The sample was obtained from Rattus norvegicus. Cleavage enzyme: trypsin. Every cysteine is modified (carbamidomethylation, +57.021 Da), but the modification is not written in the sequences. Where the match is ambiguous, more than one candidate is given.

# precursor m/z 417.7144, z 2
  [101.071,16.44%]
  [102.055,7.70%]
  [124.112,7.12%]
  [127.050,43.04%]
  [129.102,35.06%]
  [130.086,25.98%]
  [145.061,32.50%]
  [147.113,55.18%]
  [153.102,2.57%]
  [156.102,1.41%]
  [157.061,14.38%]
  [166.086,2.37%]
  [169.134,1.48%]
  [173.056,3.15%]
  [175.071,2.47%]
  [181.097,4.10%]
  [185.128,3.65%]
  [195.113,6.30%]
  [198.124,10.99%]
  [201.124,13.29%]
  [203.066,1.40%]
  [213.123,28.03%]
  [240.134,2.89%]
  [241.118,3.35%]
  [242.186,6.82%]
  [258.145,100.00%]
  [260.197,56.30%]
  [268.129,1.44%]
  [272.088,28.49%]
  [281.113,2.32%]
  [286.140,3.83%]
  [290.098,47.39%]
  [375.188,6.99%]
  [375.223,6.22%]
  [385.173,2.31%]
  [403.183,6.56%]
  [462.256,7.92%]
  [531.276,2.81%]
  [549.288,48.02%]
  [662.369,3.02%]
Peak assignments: y1-18 at 129.102, y1-17 at 130.086, a2 at 145.061, y1 at 147.113, b2 at 173.056, GVT-18 internal at 240.134, y2-18 at 242.186, GVT internal at 258.145, y2 at 260.197, y3 at 375.223, VTSD internal at 403.183, y4 at 462.256, y6 at 662.369
Leading candidate: DGVTSDLK (confident, 98%)
Chemical formula: C34H59N9O15
Monoisotopic mass: 833.4131 Da
Mass error: +1.4 ppm
Cleavages seen: 5 of 7
Neutral mass: 833.414 Da
Peptide ends: one end was not made by the enzyme